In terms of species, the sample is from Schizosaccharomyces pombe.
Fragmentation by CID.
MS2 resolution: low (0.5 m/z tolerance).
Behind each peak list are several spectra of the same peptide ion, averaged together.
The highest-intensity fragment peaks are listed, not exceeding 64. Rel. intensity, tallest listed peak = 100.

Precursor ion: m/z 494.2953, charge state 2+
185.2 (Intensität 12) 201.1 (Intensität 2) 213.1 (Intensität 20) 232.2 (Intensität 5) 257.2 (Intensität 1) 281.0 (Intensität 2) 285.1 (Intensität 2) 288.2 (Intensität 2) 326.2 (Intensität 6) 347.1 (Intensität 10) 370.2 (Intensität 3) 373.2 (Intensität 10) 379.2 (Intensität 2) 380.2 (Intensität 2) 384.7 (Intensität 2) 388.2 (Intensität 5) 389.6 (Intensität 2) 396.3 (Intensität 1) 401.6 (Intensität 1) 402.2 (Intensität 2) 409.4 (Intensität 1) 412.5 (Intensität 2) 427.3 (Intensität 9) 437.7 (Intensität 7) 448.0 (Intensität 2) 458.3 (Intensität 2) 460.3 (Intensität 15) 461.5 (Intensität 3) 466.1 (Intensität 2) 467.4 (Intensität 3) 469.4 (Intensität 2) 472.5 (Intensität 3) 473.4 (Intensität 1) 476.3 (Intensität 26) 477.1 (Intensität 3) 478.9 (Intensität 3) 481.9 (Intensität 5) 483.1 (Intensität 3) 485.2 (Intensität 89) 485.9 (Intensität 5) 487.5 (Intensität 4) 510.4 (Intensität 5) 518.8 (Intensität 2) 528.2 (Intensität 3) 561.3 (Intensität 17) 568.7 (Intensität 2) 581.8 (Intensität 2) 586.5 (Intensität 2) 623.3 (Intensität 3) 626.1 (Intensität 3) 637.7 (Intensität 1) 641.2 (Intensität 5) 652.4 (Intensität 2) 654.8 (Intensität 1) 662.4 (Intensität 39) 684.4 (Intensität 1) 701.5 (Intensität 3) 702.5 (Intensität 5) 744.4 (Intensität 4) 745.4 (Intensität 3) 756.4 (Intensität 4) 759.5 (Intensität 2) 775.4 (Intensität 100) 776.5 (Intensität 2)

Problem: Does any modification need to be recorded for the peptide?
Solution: None to report.

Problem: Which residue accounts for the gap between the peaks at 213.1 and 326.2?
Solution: The spacing of 113.1 matches leucine or isoleucine (L/I), whose residue mass is 113.1.

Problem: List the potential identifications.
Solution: VILTTLDGR
Est. probability: 0.99

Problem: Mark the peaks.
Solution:
* 185.2 = a2
* 213.1 = b2
* 232.2 = y2
* 326.2 = b3
* 347.1 = y3
* 388.2 = y7++
* 427.3 = b4
* 460.3 = y4
* 485.2 = prec-H2O++
* 561.3 = y5
* 623.3 = b6-H2O
* 662.4 = y6
* 756.4 = b7
* 775.4 = y7
* 776.5 = y7 13C

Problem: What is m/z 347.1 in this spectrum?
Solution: Assignment for m/z 347.1: y3, i.e. the last 3 residues (DGR), charge 1+.

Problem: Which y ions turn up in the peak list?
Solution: y2, y3, y4, y5, y6 and y7.

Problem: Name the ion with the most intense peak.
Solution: m/z 775.4 is y7: the last 7 residues (LTTLDGR), charge 1+.

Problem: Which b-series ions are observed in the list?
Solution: b2, b3, b4 and b7.